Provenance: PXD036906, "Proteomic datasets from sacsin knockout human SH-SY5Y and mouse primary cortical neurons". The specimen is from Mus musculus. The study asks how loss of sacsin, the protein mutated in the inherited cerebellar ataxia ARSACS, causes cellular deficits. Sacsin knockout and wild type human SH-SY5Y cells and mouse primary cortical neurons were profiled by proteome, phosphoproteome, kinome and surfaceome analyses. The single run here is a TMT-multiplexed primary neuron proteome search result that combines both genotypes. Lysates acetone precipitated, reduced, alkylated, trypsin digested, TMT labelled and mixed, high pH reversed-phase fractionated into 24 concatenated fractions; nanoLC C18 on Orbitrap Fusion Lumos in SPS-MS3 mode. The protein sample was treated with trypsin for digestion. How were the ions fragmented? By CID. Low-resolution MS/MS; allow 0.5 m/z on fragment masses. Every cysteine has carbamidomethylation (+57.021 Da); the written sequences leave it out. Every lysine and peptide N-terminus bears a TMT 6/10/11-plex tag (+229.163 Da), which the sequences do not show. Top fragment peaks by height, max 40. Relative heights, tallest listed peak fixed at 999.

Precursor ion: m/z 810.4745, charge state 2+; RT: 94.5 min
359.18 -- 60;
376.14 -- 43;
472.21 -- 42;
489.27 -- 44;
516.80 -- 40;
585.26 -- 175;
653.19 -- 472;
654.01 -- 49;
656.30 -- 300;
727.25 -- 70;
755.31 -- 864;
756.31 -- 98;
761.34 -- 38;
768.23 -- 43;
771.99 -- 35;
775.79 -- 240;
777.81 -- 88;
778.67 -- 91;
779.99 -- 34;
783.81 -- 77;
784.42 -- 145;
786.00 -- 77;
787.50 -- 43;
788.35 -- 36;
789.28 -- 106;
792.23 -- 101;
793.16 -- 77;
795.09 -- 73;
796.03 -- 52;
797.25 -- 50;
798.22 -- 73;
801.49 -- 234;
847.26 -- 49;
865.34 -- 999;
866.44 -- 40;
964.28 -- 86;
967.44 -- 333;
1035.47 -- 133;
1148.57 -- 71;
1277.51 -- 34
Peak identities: 865.34: y(5); 755.31: b(5); 653.19: y(3); 967.44: b(7); 656.30: b(4); 801.49: p-H2O(2+); 585.26: b(3); 1035.47: y(7); 756.31: b(5) M+1; 964.28: y(6); 1148.57: y(8); 654.01: y(3) M+1; 847.26: y(5)-H2O; 376.14: y(1); 768.23: y(4); 472.21: b(2); 866.44: y(5) M+1
Suggested sequence: ELLAVPN[Deamidated]NYK (near certain, 98%)
Precursor mass error: +0.5 ppm
Bond coverage: 7 of 9
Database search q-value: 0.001
Protein: Phosphoserine aminotransferase (Psat1, Q99K85)
Residues: 62-71
Protein's organism: Mus musculus
Precursor neutral mass: 1618.934 Da
Stretches of unproven order: E1-L2, N8-Y9